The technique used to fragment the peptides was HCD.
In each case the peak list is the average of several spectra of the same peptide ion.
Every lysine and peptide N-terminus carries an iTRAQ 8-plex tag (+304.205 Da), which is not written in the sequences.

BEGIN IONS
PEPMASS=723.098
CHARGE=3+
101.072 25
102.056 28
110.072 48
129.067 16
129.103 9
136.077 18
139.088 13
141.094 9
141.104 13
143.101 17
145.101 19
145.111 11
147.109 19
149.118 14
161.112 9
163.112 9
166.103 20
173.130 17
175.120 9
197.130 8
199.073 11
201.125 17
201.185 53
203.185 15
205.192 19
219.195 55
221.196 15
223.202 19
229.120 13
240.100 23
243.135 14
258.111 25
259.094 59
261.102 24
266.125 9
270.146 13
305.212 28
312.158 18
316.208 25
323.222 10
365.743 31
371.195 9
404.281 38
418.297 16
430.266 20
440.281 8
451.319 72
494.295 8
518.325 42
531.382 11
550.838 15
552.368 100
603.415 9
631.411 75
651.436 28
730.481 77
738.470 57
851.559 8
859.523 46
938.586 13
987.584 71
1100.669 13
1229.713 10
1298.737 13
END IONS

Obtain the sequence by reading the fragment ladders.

The precursor's neutral mass is 2166.272 Da, given m/z 723.098 and charge 3+.

Reading the y ions from the C-terminus, with water plus a proton (19.018) as the start:
y1 451.319: +432.301 = K(+304.21)
y2 552.368: +101.049 = T
y3 651.436: +99.068 = V
y4 738.470: +87.034 = S
y5 851.559: +113.089 = L/I
y6 938.586: +87.027 = S
From the last y ion to the whole peptide (MH+): 1228.69 = a stretch of undetermined residues

b series read N-terminus first; origin at a proton (1.007):
b1 404.281: +403.274 = V with the terminal +304.21
b2 518.325: +114.044 = N
b3 631.411: +113.086 = L/I
b4 730.481: +99.070 = V
b5 859.523: +129.042 = E
b6 987.584: +128.061 = Q
b7 1100.669: +113.085 = L/I
b8 1229.713: +129.044 = E

VNLVEQLESLSVTK is the matched peptide, and its calculated mass is 2166.272 Da. These steps cannot tell L from I.

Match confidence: 99%
Peak labels: 101.072 (Imm-Q), 102.056 (Imm-E), 173.130 (int(SL-CO)), 201.125 (int(SL)), 229.120 (int(VE)), 240.100 (int(EQ-H2O)), 243.135 (int(LE)), 258.111 (int(EQ)), 305.212 (whole tag), 371.195 (int(EQL)), 404.281 (b1), 451.319 (y1), 518.325 (b2), 552.368 (y2), 603.415 (a3), 631.411 (b3), 651.436 (y3), 730.481 (b4), 738.470 (y4), 851.559 (y5), 859.523 (b5), 938.586 (y6), 987.584 (b6), 1100.669 (b7), 1229.713 (b8), 1298.737 (b9-H2O)